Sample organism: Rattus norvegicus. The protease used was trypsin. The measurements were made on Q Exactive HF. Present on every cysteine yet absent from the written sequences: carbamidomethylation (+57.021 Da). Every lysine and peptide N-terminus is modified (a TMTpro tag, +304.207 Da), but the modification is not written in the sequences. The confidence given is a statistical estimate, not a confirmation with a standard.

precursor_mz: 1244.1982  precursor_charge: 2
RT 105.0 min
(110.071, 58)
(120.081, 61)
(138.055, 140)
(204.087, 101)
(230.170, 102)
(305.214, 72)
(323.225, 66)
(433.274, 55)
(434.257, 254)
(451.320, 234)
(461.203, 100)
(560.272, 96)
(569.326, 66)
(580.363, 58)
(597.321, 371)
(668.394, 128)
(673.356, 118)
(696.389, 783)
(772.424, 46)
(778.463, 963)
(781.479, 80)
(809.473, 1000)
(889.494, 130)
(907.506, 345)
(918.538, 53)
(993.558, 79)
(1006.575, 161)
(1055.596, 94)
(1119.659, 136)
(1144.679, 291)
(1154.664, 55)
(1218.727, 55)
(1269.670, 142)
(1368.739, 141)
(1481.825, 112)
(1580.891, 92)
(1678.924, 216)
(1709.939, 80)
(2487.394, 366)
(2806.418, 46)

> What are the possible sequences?
EYVLPSFEVLVEPTEK
Conf.: 99%

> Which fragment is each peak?
809.473 -> b4, 778.463 -> y4, 696.389 -> b3, 597.321 -> b2, 2487.394 -> prec, 907.506 -> y5, 434.257 -> b1, 451.320 -> y1, 1678.924 -> y12, 1006.575 -> y6, 1269.670 -> b8, 1368.739 -> b9, 1119.659 -> y7, 889.494 -> y5-H2O, 668.394 -> a3, 673.356 -> PSFEVL internal, 1481.825 -> b10, 461.203 -> PSFE internal, 560.272 -> PSFEV internal, 1580.891 -> b11, 781.479 -> a4, 1709.939 -> b12, 993.558 -> b6, 305.214 -> whole tag, 569.326 -> a2, 120.081 -> imm(F), 580.363 -> y2, 1218.727 -> y8

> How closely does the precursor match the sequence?
The calculated m/z equals 1244.1975; accordingly, the error equals +0.5 ppm.

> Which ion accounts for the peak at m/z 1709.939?
Ion: b12. m/z: 1709.939. Corresponds to the first 12 residues (EYVLPSFEVLVE), charge 1+.

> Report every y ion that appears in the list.
y1, y2, y4, y5, y6, y7, y8 and y12.